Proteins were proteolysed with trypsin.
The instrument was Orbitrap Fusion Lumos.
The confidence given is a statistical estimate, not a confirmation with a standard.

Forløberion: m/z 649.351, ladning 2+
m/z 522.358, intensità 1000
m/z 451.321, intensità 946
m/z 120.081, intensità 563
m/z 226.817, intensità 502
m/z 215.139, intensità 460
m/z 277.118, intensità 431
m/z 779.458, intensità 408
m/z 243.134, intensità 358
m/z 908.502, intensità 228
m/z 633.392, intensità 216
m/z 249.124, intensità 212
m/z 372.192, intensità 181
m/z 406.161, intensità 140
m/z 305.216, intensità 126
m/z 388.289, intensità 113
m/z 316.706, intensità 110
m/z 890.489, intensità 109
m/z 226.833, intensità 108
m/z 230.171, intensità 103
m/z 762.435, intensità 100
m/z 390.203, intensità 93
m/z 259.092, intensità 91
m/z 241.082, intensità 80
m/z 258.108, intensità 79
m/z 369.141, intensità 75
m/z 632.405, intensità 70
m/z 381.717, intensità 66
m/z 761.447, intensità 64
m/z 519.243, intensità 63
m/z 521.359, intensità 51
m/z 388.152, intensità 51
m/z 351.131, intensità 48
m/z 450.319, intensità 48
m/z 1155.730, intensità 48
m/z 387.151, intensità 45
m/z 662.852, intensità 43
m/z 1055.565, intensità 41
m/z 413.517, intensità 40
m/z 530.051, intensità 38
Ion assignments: 120.081 Imm-F, 215.139 a2, 241.082 internal EE-H2O, 243.134 b2, 249.124 internal FE-CO, 258.108 internal EQ, 259.092 internal EE, 277.118 internal FE, 305.216 whole tag, 369.141 internal EEQ-H2O, 372.192 b3-H2O, 381.717 y4-NH3++, 387.151 internal EEQ, 388.152 internal FEE-H2O, 390.203 b3, 406.161 internal FEE, 451.321 y1, 519.243 b4, 522.358 y2, 632.405 y3-H2O, 633.392 y3-NH3, 761.447 y4-H2O, 762.435 y4-NH3, 779.458 y4, 890.489 y5-H2O, 908.502 y5, 1055.565 y6
Leading candidate: ELFEEQAK[TMTpro] (0.99)
Elemental formula: C52[13C]7H93N11[15N]2O19
Calculated monoisotopic mass: 1296.6886 Da
Explained intensity: 83%
Backbone bonds with an ion: 5 of 7
Residues whose order the peaks leave open: E1-L2, E5-Q6